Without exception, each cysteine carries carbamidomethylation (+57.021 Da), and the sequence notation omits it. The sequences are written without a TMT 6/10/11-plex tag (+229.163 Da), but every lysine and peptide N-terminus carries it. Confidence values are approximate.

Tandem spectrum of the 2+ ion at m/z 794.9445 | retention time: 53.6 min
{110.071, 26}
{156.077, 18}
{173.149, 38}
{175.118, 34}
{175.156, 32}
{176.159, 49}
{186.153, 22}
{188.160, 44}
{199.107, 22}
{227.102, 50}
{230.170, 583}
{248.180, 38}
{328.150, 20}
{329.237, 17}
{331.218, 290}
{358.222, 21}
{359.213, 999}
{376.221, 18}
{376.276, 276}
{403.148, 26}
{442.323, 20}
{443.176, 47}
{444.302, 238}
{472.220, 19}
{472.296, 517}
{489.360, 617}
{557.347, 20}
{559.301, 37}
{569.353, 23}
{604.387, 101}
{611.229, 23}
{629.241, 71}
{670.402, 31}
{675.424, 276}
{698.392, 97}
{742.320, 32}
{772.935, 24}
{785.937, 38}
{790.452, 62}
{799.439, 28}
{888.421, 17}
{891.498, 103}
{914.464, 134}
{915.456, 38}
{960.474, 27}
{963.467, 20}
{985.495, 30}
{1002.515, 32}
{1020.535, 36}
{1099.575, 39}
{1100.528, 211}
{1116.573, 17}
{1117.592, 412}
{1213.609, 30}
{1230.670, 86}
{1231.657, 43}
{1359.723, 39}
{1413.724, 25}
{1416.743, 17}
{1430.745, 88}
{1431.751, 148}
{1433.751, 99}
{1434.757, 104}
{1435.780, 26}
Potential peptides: {"ELPETDADLK": "secure, 99%"}
PTMs: only the fixed ones | Formula: C64[13C]8H119N13[15N]2O24 | Error: -1.1 ppm | Backbone bonds with an ion: 9 of 9 | Observed mass: 1587.874 Da
Identified fragments:
199.107: internal PE-CO
227.102: internal PE
230.170: whole tag
328.150: internal PET
331.218: a(1)
359.213: b(1)
376.276: y(1)
403.148: internal TDAD
443.176: internal PETD
444.302: a(2)
472.296: b(2)
489.360: y(2)
559.301: y(8)(2+)
569.353: b(3)
604.387: y(3)
629.241: internal PETDAD
675.424: y(4)
698.392: b(4)
785.937: precursor-H2O(2+)
790.452: y(5)
799.439: b(5)
891.498: y(6)
914.464: b(6)
985.495: b(7)
1020.535: y(7)
1099.575: y(8)-H2O
1100.528: b(8)
1117.592: y(8)
1213.609: b(9)
1230.670: y(9)

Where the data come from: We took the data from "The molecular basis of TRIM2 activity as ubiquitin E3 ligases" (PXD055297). Species in the dataset: Homo sapiens and Mus musculus. Experimental condition: method: TMT isobaric labelling, high pH reversed-phase fractionation, nanoLC-MS/MS DDA; fraction: fraction 7. Protein digestion was performed with trypsin. The method of fragmentation was HCD.